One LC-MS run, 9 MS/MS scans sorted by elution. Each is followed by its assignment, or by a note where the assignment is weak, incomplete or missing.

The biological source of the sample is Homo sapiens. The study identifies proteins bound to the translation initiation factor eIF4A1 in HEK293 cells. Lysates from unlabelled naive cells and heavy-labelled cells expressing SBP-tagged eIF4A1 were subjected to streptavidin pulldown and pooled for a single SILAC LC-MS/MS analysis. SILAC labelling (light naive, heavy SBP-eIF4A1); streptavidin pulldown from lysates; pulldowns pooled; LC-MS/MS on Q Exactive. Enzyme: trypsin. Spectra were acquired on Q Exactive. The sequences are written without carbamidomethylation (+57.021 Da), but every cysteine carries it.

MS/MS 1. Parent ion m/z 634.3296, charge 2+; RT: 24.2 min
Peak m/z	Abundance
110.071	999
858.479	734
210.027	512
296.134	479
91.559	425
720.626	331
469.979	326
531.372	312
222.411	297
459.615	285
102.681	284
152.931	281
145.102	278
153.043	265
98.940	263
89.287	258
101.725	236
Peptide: SAHNPDDIK[Label:13C(6)15N(2)]PR[Label:13C(6)15N(4)] (50%); or other (50%)
Peaks accounted for: [(110.071, "immonium H"), (296.134, "b3"), (531.372, "y4"), (858.479, "y7")]

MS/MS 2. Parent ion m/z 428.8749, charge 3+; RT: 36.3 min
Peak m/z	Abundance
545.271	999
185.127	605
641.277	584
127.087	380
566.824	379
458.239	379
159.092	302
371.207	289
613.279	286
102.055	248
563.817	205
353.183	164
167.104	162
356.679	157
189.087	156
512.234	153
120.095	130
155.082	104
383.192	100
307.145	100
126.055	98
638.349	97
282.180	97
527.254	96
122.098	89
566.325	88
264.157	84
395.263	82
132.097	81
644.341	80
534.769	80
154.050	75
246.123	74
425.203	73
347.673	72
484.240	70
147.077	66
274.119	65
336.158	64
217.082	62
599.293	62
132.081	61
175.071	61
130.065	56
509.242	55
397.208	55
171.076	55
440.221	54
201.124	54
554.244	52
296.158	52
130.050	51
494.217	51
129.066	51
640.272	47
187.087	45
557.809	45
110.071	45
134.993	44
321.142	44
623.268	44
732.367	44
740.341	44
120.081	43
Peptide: SER[Label:13C(6)15N(4)]EEVSSWR[Label:13C(6)15N(4)] (99%)
Modified residues: a heavy SILAC label on R3 and a heavy SILAC label on R10; Chemical formula: C40[13C]12H81N9[15N]8O20; Matched intensity: 58%; Bonds covered: 9 of 9; Order not fixed by the main ion series: none
Peaks accounted for: [(102.055, "immonium E"), (147.077, "int(SS-CO)"), (159.092, "immonium W"), (175.071, "int(SS)"), (185.127, "y1"), (189.087, "a2"), (217.082, "b2"), (246.123, "int(SW-CO)"), (274.119, "int(SW)"), (296.158, "int(ER[Label:13C(6)15N(4)])"), (321.142, "b5 2+"), (371.207, "y2"), (383.192, "b3"), (425.203, "int(ER[Label:13C(6)15N(4)]E)"), (458.239, "y3"), (484.240, "a4"), (512.234, "b4"), (534.769, "y8 2+"), (545.271, "y4"), (554.244, "int(ER[Label:13C(6)15N(4)]EE)"), (599.293, "y9 2+"), (613.279, "a5"), (623.268, "b5-H2O"), (641.277, "b5"), (644.341, "y5"), (740.341, "b6")]

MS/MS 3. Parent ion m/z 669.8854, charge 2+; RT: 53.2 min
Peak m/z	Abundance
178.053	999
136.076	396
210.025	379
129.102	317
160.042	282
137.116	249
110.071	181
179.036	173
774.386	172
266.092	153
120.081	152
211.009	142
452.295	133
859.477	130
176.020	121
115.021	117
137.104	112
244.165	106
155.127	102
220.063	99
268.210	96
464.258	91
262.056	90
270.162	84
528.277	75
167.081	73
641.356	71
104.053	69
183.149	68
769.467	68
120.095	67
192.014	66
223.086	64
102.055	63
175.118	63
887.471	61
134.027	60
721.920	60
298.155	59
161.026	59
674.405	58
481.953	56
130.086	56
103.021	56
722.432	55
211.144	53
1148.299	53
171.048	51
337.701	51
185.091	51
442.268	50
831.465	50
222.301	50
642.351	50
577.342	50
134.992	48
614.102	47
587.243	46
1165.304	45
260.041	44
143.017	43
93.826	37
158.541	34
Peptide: R[Label:13C(6)15N(4)]MPPPANLPSLK[Label:13C(6)15N(2)] (55%); or other (45%)
Peaks accounted for: [(104.053, "immonium M"), (137.116, "y1-H2O"), (155.127, "y1"), (268.210, "y2"), (270.162, "a2"), (298.155, "b2"), (452.295, "y4"), (774.386, "b7"), (859.477, "a8"), (887.471, "b8")]

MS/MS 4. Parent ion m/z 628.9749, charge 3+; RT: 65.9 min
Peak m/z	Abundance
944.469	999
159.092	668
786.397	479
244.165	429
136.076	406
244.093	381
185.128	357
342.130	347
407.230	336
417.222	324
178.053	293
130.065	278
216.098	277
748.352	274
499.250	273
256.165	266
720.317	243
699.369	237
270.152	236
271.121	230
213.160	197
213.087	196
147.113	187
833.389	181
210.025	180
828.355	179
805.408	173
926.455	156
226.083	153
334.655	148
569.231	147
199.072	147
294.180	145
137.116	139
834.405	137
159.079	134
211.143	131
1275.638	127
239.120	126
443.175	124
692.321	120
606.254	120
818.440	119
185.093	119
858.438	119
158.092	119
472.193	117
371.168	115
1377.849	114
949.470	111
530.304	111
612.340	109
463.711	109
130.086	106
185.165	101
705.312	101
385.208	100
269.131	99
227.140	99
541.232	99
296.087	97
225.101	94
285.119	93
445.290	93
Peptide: NEINGNWISASSINEAR[Label:13C(6)15N(4)] (99%)
Modified residues: a heavy SILAC label on R17; Chemical formula: C72[13C]6H123N21[15N]4O29; Matched intensity: 35%; Bonds covered: 9 of 16; Order not fixed by the main ion series: N1-E2, I3-I8, S9-A10
Peaks accounted for: [(159.092, "immonium W"), (185.128, "y1"), (216.098, "a2"), (226.083, "b2-H2O"), (244.093, "b2"), (256.165, "y2"), (385.208, "y3"), (472.193, "int(NGNW)"), (499.250, "y4"), (612.340, "y5"), (699.369, "y6"), (786.397, "y7"), (926.455, "y9-H2O"), (944.469, "y9")]

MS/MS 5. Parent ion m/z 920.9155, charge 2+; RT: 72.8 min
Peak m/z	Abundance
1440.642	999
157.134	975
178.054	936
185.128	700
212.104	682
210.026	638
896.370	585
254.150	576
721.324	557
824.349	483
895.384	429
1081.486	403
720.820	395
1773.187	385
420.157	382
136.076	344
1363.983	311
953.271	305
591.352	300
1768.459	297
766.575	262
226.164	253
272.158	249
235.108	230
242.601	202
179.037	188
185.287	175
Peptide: AIDEPSFSVAYANMCR[Label:13C(6)15N(4)] (85%); or other (15%)
Modified residues: a heavy SILAC label on R16; Chemical formula: C72[13C]6H119N17[15N]4O26S2; Matched intensity: 29%; Bonds covered: 4 of 15; Order not fixed by the main ion series: A1-I2, D3-F7, S8-V9, Y11-R16
Peaks accounted for: [(136.076, "immonium Y"), (157.134, "a2"), (185.128, "b2"), (272.158, "a3"), (824.349, "y6"), (895.384, "y7"), (1081.486, "y9")]

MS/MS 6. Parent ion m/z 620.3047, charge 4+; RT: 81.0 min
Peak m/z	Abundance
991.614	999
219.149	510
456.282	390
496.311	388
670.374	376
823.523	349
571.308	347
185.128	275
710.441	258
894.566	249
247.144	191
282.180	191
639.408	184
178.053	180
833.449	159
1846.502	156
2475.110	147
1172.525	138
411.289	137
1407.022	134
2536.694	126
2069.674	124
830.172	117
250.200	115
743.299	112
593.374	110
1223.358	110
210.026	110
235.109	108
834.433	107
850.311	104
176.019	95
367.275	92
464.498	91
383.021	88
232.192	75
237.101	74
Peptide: FVDGLMIHSGDPVNYYVDTAVR[Label:13C(6)15N(4)] (90%)
Modified residues: a heavy SILAC label on R22; Chemical formula: C105[13C]6H166N24[15N]4O34S; Matched intensity: 32%; Bonds covered: 7 of 21; Order not fixed by the main ion series: F1-V2, D3-D11, P12-Y15, T19-V21
Peaks accounted for: [(185.128, "y1"), (219.149, "a2"), (247.144, "b2"), (456.282, "y4"), (571.308, "y5"), (670.374, "y6"), (833.449, "y7"), (1172.525, "b11")]

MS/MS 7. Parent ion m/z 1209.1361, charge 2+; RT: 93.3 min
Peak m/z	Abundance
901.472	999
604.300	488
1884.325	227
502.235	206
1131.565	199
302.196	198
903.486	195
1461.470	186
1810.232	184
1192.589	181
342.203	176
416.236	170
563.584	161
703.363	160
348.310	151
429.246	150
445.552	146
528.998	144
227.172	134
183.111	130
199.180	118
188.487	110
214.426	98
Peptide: LLDFGSLSNLQVTQPTVGMNFK[Label:13C(6)15N(2)] (90%)
Modified residues: a heavy SILAC label on K22; Chemical formula: C102[13C]6H173N25[15N]2O33S; Matched intensity: 50%; Bonds covered: 7 of 21; Order not fixed by the main ion series: F4-Q14, P15-T16, G18-M19, F21-K22
Peaks accounted for: [(199.180, "a2"), (227.172, "b2"), (302.196, "y2"), (342.203, "b3"), (416.236, "y3"), (604.300, "y5"), (703.363, "y6"), (901.472, "y8")]

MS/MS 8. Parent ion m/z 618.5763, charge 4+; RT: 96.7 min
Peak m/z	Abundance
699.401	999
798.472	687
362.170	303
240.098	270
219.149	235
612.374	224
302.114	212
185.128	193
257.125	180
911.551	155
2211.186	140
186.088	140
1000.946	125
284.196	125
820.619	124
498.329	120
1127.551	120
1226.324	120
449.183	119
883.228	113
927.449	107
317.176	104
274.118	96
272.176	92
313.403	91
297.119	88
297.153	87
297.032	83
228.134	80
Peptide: VFDWIEANLSEQQIVSNTLVR[Label:13C(6)15N(4)] (90%)
Modified residues: a heavy SILAC label on R21; Chemical formula: C104[13C]6H173N25[15N]4O35; Matched intensity: 70%; Bonds covered: 8 of 20; Order not fixed by the main ion series: V1-D3, W4-Q13, T18-L19
Peaks accounted for: [(185.128, "y1"), (186.088, "int(AN)"), (219.149, "a2"), (228.134, "int(NL)"), (257.125, "int(QQ)"), (274.118, "int(DW-CO)"), (284.196, "y2"), (302.114, "int(DW)"), (362.170, "b3"), (449.183, "int(FDW)"), (498.329, "y4"), (612.374, "y5"), (699.401, "y6"), (798.472, "y7"), (911.551, "y8")]

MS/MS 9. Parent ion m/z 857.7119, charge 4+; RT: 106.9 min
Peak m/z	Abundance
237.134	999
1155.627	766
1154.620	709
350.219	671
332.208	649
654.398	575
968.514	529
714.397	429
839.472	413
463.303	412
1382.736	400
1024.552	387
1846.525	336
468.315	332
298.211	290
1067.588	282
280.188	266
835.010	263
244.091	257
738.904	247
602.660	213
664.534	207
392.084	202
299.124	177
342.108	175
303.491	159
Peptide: HVILGTQQFK[Label:13C(6)15N(2)]PNEFASQINLSVENAWGILR[Label:13C(6)15N(4)] (90%)
Modified residues: a heavy SILAC label on K10 and a heavy SILAC label on R30; Chemical formula: C143[13C]12H241N37[15N]6O44; Matched intensity: 75%; Bonds covered: 12 of 29; Order not fixed by the main ion series: H1-V2, G5-F9, K10-S16, Q17-L20, N24-A25, G27-I28, L29-R30
Peaks accounted for: [(237.134, "b2"), (244.091, "int(NE)"), (298.211, "y2"), (332.208, "b3-H2O"), (350.219, "b3"), (463.303, "b4"), (468.315, "y4"), (602.660, "b16 3+"), (654.398, "y5"), (738.904, "y13-H2O 2+"), (839.472, "y7"), (968.514, "y8"), (1024.552, "b9"), (1067.588, "y9"), (1154.620, "y10"), (1155.627, "y10 isotope")]